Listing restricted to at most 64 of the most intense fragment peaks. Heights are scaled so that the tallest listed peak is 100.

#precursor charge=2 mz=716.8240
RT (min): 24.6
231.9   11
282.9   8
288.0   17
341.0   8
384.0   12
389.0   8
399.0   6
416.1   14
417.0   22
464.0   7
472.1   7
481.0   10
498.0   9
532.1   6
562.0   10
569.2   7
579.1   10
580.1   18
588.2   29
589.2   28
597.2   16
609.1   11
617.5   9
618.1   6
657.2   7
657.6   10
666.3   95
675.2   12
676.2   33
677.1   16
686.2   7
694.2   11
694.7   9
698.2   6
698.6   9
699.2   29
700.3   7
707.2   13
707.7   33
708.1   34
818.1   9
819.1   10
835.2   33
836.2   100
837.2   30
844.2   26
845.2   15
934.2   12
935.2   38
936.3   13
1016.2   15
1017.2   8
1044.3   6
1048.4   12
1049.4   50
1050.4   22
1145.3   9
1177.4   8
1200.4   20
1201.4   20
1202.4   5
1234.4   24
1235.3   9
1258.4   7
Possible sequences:
1. TPGQNVC[Carbamidomethyl]SGDQ[Deamidated]IR - 0.90
Modified residues: carbamidomethylation on C7 and deamidation on Q11
Formula: C56H93N19O23S
Monoisotopic mass: 1431.6412 Da
Bonds covered: 12 of 12
Precursor neutral mass: 1431.633 Da
Peak assignments:
288.0	y2
384.0	b4
399.0	y3-H2O
417.0	y3
481.0	b5-NH3
498.0	b5
532.1	y4
569.2	a6
579.1	b6-H2O
580.1	b6-NH3 or y10-H2O^2
589.2	y5
597.2	b6
617.5	y11^2
657.2	y12-H2O^2
666.3	y12^2
676.2	y6
677.1	y6 M+1
708.1	prec-H2O^2
819.1	y7-NH3
836.2	y7
837.2	y7 M+1
844.2	b8
845.2	b8 M+1
935.2	y8
936.3	y8 M+1
1016.2	b10
1017.2	b10 M+1
1049.4	y9
1050.4	y9 M+1
1145.3	b11
1177.4	y10
1234.4	y11
1235.3	y11 M+1
1258.4	b12

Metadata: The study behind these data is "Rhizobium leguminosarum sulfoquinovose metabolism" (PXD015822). Organism: Rhizobium cf. leguminosarum. The study examines how Rhizobium leguminosarum metabolises sulfoquinovose by comparing whole-cell proteomes of cultures grown with and without sulfoquinovose. Five biological replicates per growth condition were analysed by label-free quantification. Recorded for this sample: material: whole cell lysate; treatment: sulfoquinovose. Proteins were proteolysed with trypsin. Mass spectrometer: LTQ Orbitrap Elite. Fragmentation method: CID. Fragment m/z values are accurate only to about 0.5.